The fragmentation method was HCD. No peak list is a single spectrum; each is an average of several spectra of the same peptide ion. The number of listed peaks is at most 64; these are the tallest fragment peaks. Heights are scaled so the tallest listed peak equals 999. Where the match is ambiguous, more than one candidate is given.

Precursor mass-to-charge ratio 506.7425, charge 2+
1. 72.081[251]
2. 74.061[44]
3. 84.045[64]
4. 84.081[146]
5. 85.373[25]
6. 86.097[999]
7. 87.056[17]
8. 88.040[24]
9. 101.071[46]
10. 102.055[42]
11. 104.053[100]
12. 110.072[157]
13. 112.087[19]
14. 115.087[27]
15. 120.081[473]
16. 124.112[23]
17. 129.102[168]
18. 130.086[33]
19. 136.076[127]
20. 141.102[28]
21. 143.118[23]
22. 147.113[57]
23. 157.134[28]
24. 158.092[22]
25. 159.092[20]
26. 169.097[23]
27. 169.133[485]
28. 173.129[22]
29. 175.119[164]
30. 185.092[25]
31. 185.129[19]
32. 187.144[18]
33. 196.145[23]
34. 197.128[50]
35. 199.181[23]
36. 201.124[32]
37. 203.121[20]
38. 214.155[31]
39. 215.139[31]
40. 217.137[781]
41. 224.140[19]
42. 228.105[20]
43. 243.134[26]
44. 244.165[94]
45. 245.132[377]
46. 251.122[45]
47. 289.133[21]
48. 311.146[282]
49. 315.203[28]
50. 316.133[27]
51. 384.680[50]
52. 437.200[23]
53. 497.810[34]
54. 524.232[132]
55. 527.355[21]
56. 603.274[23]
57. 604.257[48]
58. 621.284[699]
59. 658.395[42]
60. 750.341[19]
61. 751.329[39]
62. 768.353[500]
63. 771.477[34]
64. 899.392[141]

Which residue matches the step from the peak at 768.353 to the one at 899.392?
Gap of 131.039 observed, consistent with residue mass 131.040 for methionine (M).

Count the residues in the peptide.
Number of residues: 8.

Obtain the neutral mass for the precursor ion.
1011.470 Da, found by subtracting 1.00728 from the m/z and multiplying the difference by 2.

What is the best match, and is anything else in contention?
IMFPSMMR 99%

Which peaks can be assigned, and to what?
86.097 is imm(L/I) | 217.137 is a2 | 621.284 is y5 | 768.353 is y6 | 120.081 is imm(F) | 245.132 is b2 | 311.146 is y5 2+ | 175.119 is y1 | 899.392 is y7 | 524.232 is y4 | 104.053 is imm(M) | 384.680 is y6 2+ | 604.257 is y5-NH3 | 751.329 is y6-NH3 | 316.133 is internal PSM | 185.092 is internal PS | 603.274 is y5-H2O | 437.200 is y3 | 158.092 is y1-NH3 | 289.133 is y2-NH3 | 750.341 is y6-H2O | 112.087 is imm(R-NH3)

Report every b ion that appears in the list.
b2.

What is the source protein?
Histidine/lysine/arginine/ornithine transport system permease protein HisQ (hisQ, P52094), residues 141 to 148.

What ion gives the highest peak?
The m/z 86.097 peak is imm(L/I), meaning the immonium ion of leucine or isoleucine.